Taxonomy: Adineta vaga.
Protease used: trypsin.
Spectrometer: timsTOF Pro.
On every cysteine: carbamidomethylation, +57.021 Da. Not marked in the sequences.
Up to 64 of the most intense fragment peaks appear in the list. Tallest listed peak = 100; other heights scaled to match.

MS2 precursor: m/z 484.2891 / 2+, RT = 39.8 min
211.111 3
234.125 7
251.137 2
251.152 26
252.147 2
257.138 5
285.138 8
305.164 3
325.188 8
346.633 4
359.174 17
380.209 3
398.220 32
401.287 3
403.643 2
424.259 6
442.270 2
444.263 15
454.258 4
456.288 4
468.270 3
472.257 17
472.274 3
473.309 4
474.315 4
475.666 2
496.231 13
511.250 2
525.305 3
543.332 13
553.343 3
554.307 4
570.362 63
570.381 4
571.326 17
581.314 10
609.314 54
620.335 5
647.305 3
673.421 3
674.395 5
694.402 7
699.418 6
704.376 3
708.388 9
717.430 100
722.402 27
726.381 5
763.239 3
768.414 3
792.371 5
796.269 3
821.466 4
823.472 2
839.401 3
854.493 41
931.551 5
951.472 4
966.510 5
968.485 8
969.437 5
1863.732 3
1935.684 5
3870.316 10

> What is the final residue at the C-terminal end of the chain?
K (lysine).

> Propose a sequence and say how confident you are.
LHFPNLVK 99%

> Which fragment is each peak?
717.430 is y6; 570.362 is y5; 609.314 is b5; 854.493 is y7; 398.220 is b3; 722.402 is b6; 251.152 is b2; 359.174 is internal-FPN; 472.257 is internal-FPNL; 496.231 is internal-HFPN; 325.188 is internal-PNL; 694.402 is a6; 424.259 is internal-PNLV; 821.466 is b7; 456.288 is y4-NH3; 473.309 is y4; 553.343 is y5-NH3; 305.164 is b5²⁺; 380.209 is b3-H2O

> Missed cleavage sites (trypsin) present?
Zero missed sites.